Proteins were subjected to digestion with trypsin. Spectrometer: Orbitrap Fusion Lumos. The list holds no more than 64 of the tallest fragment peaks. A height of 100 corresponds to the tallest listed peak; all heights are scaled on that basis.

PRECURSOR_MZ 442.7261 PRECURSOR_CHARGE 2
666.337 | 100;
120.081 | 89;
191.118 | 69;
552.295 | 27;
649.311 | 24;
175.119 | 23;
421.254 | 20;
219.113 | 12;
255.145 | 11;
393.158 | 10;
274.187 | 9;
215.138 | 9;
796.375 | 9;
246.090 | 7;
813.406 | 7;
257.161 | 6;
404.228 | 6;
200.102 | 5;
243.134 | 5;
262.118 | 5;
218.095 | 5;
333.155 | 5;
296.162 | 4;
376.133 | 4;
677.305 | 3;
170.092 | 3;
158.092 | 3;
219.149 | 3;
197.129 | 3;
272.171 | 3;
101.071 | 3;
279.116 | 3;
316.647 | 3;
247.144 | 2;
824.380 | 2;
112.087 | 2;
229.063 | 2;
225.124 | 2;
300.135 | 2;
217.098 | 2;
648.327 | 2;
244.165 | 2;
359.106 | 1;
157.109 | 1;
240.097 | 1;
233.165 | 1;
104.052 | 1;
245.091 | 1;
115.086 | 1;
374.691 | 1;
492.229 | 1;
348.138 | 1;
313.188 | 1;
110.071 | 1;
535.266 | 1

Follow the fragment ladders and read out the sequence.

Precursor m/z = 442.7261, charge = 2+, neutral mass = 883.438 Da.

Here is the y series, read from the C-terminus and starting from water plus a proton (19.018):
y1 175.119: +156.101 = R
y2 274.187: +99.068 = V
y3 421.254: +147.067 = F
y4 552.295: +131.041 = M
y5 666.337: +114.042 = N
y6 813.406: +147.069 = F
The whole peptide (MH+) lies 71.04 above the last y ion, matching A

b series, N-terminal residue first, counted from a proton (1.007):
b2 219.113: +218.106 = a gap, perhaps A + F
b3 333.155: +114.042 = N

Peptide matched to the spectrum: AFNMFVR, computed mass 883.437 Da.

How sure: 99%
Peak assignments: {"175.119": "y1 +R", "274.187": "y2 +V", "421.254": "y3 +F", "552.295": "y4 +M", "666.337": "y5 +N", "813.406": "y6 +F", "219.113": "b2 +AF", "333.155": "b3 +N", "157.109": "y1-H2O", "158.092": "y1-NH3", "257.161": "y2-NH3", "404.228": "y3-NH3", "535.266": "y4-NH3", "649.311": "y5-NH3", "796.375": "y6-NH3", "191.118": "a2", "218.095": "int. NM-CO", "219.149": "int. FV-CO", "246.090": "int. NM", "247.144": "int. FV", "262.118": "int. FN", "279.116": "int. MF", "393.158": "int. FNM", "492.229": "int. NMFV", "104.052": "M immonium", "112.087": "R-NH3 immonium", "120.081": "F immonium"}